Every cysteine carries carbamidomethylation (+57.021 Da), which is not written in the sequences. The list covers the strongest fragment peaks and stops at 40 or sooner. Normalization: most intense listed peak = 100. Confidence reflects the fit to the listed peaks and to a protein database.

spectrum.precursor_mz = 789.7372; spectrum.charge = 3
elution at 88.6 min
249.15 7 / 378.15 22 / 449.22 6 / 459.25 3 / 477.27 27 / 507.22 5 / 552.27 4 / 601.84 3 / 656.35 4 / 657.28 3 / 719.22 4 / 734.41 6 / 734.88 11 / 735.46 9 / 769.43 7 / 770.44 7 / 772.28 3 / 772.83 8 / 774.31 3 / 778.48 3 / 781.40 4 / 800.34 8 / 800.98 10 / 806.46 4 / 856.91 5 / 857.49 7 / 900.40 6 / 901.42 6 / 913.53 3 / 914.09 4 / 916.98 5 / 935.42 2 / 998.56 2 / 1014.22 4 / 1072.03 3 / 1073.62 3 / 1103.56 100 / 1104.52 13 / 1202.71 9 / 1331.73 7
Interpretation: AAAEAELLMPGYTHLQSAQPIR (about even, 60%)
Peak assignments: y(13)++ (734.88), b(7)+ (656.35), b(8)+ (769.43), b(9)+ (900.40), y(7)-H2O+ (781.40)

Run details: The sample is from Prymnesium parvum. Sample conditions: strain: 12B1; material: lyophilized cell pellet; extract: tryptic peptides (urea/SDS lysate). Digestion protease: trypsin. These are CID spectra acquired on Orbitrap Fusion. Fragment masses are of low resolution, good to about 0.5 m/z.